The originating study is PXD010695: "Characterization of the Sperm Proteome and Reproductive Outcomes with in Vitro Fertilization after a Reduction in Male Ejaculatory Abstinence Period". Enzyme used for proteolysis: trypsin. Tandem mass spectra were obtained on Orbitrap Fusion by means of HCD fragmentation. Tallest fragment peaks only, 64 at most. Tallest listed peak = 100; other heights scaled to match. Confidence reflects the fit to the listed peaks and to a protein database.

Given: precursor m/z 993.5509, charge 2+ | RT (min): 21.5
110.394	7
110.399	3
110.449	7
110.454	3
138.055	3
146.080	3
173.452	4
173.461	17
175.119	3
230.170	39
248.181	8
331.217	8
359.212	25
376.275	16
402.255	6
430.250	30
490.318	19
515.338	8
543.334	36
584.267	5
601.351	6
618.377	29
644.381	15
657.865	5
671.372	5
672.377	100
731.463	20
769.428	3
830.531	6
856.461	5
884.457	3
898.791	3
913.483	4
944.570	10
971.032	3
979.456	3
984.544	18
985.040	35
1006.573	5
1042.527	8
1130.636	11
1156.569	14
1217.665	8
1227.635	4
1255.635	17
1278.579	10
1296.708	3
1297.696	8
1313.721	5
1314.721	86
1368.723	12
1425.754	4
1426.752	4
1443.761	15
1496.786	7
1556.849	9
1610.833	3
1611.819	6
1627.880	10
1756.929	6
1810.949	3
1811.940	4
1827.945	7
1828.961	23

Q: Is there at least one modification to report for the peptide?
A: Yes (a TMT 6/10/11-plex tag on the N-terminus and a TMT 6/10/11-plex tag on K14).

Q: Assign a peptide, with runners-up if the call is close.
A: (+229.16)-EALEPSGENVIQNK(+229.16), almost certain

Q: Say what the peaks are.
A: y1 = 376.275, y2 = 490.318, y3 = 618.377, y4 = 731.463, y5 = 830.531, y6 = 944.570, y8 = 1130.636, y9 = 1217.665, y10 = 1314.721, y10++ = 657.865, y11 = 1443.761, y12 = 1556.849, y13 = 1627.880, b1 = 359.212, b2 = 430.250, b3 = 543.334, b4 = 672.377, b5 = 769.428, b6 = 856.461, b7 = 913.483, b8 = 1042.527, b9 = 1156.569, b10 = 1255.635, b11 = 1368.723, b12 = 1496.786, b13 = 1610.833, y3-NH3 = 601.351, y10-H2O = 1296.708, y10-NH3 = 1297.696, y11-H2O = 1425.754, a1 = 331.217, a2 = 402.255, a3 = 515.338, a4 = 644.381, a10 = 1227.635, parent-H2O++ = 984.544, parent-NH3++ = 985.040, int. PSGENV = 584.267, whole tag = 230.170, y11-H2O iso1 = 1426.752

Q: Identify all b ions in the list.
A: b1, b2, b3, b4, b5, b6, b7, b8, b9, b10, b11, b12 and b13.

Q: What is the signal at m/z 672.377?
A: mz=672.377; ion=b4; description=the first 4 residues (EALE), charge 1+